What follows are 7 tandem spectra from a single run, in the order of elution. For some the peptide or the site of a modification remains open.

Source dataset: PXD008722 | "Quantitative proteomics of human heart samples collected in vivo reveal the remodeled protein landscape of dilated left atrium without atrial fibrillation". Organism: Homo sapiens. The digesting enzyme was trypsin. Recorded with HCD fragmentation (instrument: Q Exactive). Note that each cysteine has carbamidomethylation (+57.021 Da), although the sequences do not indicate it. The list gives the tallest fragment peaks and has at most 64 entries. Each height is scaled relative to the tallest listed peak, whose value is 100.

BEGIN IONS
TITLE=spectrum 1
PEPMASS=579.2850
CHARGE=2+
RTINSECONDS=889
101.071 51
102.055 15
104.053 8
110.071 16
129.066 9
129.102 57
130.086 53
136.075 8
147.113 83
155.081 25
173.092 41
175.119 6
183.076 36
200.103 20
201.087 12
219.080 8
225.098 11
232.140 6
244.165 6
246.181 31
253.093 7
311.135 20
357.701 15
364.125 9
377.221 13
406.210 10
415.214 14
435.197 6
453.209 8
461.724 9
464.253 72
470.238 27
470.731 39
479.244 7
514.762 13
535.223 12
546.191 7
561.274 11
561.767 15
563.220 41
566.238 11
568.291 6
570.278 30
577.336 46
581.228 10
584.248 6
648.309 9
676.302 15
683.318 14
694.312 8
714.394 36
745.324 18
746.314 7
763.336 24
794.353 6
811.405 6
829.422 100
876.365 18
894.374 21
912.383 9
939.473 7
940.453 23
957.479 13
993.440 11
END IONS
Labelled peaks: 101.071: Q immonium, 102.055: a1+, 104.053: M immonium, 110.071: H immonium, 129.102: y1-H2O+, 130.086: y1-NH3+, 147.113: y1+, 173.092: a2+, 183.076: b2-H2O+, 200.103: internal-AQ, 201.087: b2+, 219.080: internal-SM, 225.098: internal-N(+0.98)H-CO, 246.181: y2+, 253.093: internal-N(+0.98)H, 311.135: b3-H2O+, 357.701: y6++, 377.221: y3+, 406.210: y7-H2O++, 415.214: y7++, 453.209: internal-N(+0.98)HIS, 464.253: y4+, 470.238: y8-H2O++, 470.731: y8-NH3++, 479.244: y8++, 514.762: y9++, 563.220: b5-H2O+, 570.278: precursor-H2O++, 577.336: y5+, 581.228: b5+, 676.302: b6-H2O+, 694.312: b6+, 714.394: y6+, 763.336: b7-H2O+, 811.405: y7-H2O+, 829.422: y7+, 894.374: b8-H2O+, 912.383: b8+, 939.473: y8-H2O+, 940.453: y8-NH3+, 957.479: y8+, 993.440: b9-H2O+
Peptide: EAQN(+0.98)HISMVK
Conf.: 99%

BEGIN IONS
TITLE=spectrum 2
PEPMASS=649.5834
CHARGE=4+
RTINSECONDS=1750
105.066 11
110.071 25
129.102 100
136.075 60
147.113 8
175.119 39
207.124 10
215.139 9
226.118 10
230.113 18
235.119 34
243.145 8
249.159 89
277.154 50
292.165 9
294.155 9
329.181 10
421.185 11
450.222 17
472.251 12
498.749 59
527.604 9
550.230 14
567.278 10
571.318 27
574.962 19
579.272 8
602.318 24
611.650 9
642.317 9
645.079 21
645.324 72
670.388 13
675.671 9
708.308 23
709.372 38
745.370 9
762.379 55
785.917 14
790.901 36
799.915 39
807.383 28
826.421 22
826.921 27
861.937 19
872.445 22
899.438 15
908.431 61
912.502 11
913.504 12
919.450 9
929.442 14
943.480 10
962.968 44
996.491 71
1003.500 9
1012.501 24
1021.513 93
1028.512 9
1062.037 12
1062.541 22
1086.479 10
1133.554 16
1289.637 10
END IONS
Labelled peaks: 110.071: H immonium, 136.075: Y immonium, 175.119: y1+, 207.124: internal-HP-CO, 226.118: b2-NH3+, 230.113: internal-TQ, 235.119: internal-HP, 243.145: b2+, 277.154: b5-H2O++, 292.165: internal-YK, 294.155: internal-GVH, 329.181: internal-TQV, 421.185: y3+, 450.222: y7++, 472.251: b4+, 498.749: y8++, 527.604: y13+++, 550.230: y4+, 567.278: y9++, 571.318: b5+, 574.962: y15+++, 611.650: b17+++, 642.317: y17+++, 645.079: precursor-NH3++++, 645.324: y11++, 670.388: b6+, 709.372: y12++, 762.379: y6+, 790.901: y13++, 799.915: b15++, 826.421: y14++, 826.921: y14++ isotope, 861.937: y15++, 872.445: b8+, 899.438: y7+, 919.450: y16++, 943.480: b9+, 962.968: y17++, 996.491: y8+, 1003.500: y18-H2O++, 1012.501: y18++, 1062.037: y19++, 1062.541: y19++ isotope, 1133.554: y9+, 1289.637: y11+
Peptide: KNTQVVSDAAYKGVHPHIVEMDR picked at isotope +1
Conf.: 99%

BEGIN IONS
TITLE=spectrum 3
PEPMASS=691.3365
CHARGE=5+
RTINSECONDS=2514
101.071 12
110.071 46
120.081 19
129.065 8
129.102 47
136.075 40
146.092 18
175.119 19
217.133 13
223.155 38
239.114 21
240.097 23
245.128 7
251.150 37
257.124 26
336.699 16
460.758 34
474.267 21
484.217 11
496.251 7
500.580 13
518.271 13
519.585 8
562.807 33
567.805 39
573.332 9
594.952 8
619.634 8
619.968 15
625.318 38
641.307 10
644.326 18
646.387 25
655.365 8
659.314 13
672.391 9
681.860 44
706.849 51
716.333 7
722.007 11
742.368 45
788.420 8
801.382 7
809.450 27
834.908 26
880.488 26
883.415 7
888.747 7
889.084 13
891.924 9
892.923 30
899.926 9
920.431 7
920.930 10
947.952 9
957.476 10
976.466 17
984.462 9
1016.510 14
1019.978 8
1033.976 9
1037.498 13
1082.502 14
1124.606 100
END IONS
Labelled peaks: 101.071: Q immonium, 110.071: H immonium, 120.081: F immonium, 136.075: Y immonium, 175.119: y1+, 217.133: internal-PF-CO, 223.155: a2+, 245.128: internal-PF, 251.150: b2+, 257.124: internal-GQA, 336.699: y5++, 460.758: y7++, 496.251: b5+, 500.580: b13+++, 518.271: y8++, 519.585: b14+++, 567.805: y9++, 594.952: b16+++, 625.318: y10++, 641.307: b6-H2O+, 644.326: b11++, 655.365: y5-NH3+, 659.314: b6+, 672.391: y5+, 706.849: y11++, 722.007: y19+++, 742.368: y12++, 834.908: y14++, 883.415: b16-NH3++, 888.747: y23+++, 889.084: y23+++ isotope, 891.924: b16++, 920.431: b17++, 920.930: b17++ isotope, 947.952: y16++, 976.466: y17++, 984.462: b18++, 1019.978: b19++, 1033.976: y18++, 1082.502: y19++
Peptide: HITGSYKVTYHPDGPEGQAYDVDFTPPFRR picked at isotope +2
Conf.: 99%

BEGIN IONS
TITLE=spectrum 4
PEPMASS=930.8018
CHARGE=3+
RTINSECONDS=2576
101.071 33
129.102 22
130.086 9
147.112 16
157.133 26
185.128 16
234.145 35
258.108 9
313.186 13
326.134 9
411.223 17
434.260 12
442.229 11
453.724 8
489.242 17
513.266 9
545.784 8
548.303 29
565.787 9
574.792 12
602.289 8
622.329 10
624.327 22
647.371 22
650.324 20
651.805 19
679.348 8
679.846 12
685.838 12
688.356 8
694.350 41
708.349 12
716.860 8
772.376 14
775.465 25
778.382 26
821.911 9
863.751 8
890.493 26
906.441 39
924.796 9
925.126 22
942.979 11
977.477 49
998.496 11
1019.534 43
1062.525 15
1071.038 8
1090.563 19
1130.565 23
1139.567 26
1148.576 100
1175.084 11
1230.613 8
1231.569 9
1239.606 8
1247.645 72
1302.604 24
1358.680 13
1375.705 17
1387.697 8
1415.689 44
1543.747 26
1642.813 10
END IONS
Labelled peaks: 101.071: Q immonium, 129.102: y1-H2O+, 130.086: y1-NH3+, 147.112: y1+, 157.133: a2+, 185.128: b2+, 234.145: y2+, 258.108: internal-QE, 313.186: b3+, 326.134: internal-LDD(-18.01), 434.260: y4+, 442.229: b4+, 453.724: b8++, 489.242: b9++, 513.266: b5+, 545.784: b10++, 548.303: y5+, 565.787: y10-H2O++, 574.792: y10++, 622.329: a6+, 624.327: y11++, 647.371: y6+, 650.324: b6+, 651.805: b12++, 679.348: y12-H2O++, 679.846: y12-NH3++, 688.356: y12++, 708.349: b13++, 772.376: b14++, 775.465: y7+, 778.382: b7+, 821.911: b15++, 890.493: y8+, 906.441: b8+, 924.796: precursor-H2O+++, 925.126: precursor-NH3+++, 942.979: y17++, 977.477: b9+, 998.496: y18-NH3++, 1019.534: y9+, 1062.525: y19-NH3++, 1071.038: y19++, 1090.563: b10+, 1130.565: y10-H2O+, 1139.567: y20++, 1148.576: y10+, 1175.084: y21++, 1230.613: y11-NH3+, 1239.606: y22++, 1247.645: y11+, 1302.604: b12+, 1358.680: y12-NH3+, 1375.705: y12+, 1387.697: a13+, 1415.689: b13+, 1543.747: b14+, 1642.813: b15+
Peptide: ALQEAHQQALDD(-18.01)LQVEEDKVNSLSK
Conf.: 45%
Other possibilities: ALQEAHQQALD(-18.01)DLQVEEDKVNSLSK, 40%

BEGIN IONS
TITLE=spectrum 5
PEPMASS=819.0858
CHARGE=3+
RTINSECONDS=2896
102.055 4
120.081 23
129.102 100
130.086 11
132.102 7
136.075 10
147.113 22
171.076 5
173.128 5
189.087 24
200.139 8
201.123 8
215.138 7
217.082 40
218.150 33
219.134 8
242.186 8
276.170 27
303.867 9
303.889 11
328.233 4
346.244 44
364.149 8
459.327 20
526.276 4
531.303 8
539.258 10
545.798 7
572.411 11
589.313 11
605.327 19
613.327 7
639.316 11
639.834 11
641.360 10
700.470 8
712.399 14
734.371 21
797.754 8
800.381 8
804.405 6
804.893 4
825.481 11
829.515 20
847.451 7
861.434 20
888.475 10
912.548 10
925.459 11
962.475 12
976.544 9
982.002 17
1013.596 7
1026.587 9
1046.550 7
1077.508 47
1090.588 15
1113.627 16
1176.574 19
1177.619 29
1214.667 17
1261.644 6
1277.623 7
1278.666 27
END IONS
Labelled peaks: 102.055: E immonium, 120.081: F immonium, 129.102: y1-H2O+, 130.086: y1-NH3+, 147.113: y1+, 189.087: a2+, 200.139: y2-H2O+, 201.123: y2-NH3+, 217.082: b2+, 218.150: y2+, 242.186: internal-KL, 276.170: internal-FK, 328.233: y3-H2O+, 346.244: y3+, 364.149: b3+, 459.327: y4+, 539.258: b9++, 545.798: y9++, 572.411: y5+, 589.313: y10++, 605.327: b5+, 639.316: b11++, 639.834: y11++, 700.470: y6+, 734.371: b6+, 804.405: y14++, 829.515: y7+, 847.451: b7+, 912.548: y8-CH4SO+, 925.459: y16++, 962.475: b8+, 976.544: y8+, 982.002: y17++, 1026.587: y9-CH4SO+, 1077.508: b9+, 1090.588: y9+, 1113.627: y10-CH4SO+, 1176.574: b10+, 1177.619: y10+, 1214.667: y11-CH4SO+, 1261.644: y11-NH3+, 1277.623: b11+, 1278.666: y11+
Peptide: SEFKLELDDVTSNM(+15.99)EQIIKAK picked at isotope +1
Conf.: 99%

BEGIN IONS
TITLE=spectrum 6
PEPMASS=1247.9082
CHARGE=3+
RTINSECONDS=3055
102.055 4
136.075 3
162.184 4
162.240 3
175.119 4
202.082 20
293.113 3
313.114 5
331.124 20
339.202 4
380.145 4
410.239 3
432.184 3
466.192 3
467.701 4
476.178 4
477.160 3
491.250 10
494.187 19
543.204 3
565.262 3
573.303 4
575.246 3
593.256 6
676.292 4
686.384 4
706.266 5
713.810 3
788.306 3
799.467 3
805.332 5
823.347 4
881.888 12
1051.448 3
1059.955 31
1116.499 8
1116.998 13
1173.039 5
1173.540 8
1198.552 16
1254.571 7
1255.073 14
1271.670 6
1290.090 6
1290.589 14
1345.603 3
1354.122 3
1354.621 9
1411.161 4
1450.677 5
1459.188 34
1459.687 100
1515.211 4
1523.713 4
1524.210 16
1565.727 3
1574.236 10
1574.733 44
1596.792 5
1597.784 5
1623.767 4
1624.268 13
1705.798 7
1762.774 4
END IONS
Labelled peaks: 102.055: E immonium, 136.075: Y immonium, 175.119: y1+, 202.082: b2+, 293.113: internal-EY, 313.114: b3-H2O+, 331.124: b3+, 380.145: internal-SEY, 432.184: y6++, 466.192: a4+, 467.701: y7++, 476.178: b4-H2O+, 477.160: b4-NH3+, 491.250: y3+, 494.187: b4+, 565.262: a5+, 575.246: b5-H2O+, 593.256: b5+, 676.292: b6-H2O+, 713.810: y11++, 805.332: b7-H2O+, 823.347: b7+, 881.888: y14++, 1051.448: y18-NH3++, 1059.955: y18++, 1116.499: y19++, 1116.998: y19++ isotope, 1173.039: y20++, 1173.540: y20++ isotope, 1254.571: y21++, 1255.073: y21++ isotope, 1290.090: y22++, 1290.589: y22++ isotope, 1345.603: y23-H2O++, 1354.621: y23++, 1411.161: y24++, 1450.677: y25-H2O++, 1459.687: y25++, 1515.211: y26-H2O++, 1524.210: y26++, 1565.727: y27-H2O++, 1574.733: y27++, 1624.268: y28++, 1705.798: y29++, 1762.774: y14+
Peptide: NSEYVTEPIQ(+0.98)AYIIPSGDAHQSEYIAPCDCRR picked at isotope +1
Conf.: 55%
Other possibilities: NSEYVTEPIQAYIIPSGDAHQSEYIAPCDCRR picked at isotope +2, 35%

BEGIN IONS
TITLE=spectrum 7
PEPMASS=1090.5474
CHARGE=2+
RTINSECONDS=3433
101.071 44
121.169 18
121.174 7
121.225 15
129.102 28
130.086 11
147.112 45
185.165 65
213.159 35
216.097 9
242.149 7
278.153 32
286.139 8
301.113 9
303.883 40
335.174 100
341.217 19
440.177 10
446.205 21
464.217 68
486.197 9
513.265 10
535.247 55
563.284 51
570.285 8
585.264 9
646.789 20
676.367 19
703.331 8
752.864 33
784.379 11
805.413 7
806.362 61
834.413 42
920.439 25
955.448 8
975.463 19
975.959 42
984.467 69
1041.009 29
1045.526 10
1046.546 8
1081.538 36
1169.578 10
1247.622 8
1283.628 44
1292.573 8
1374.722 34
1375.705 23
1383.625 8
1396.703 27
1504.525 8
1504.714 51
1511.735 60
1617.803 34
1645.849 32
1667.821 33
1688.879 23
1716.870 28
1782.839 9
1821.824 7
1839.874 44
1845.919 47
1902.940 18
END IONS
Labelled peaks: nothing assigned
Peptide: not identified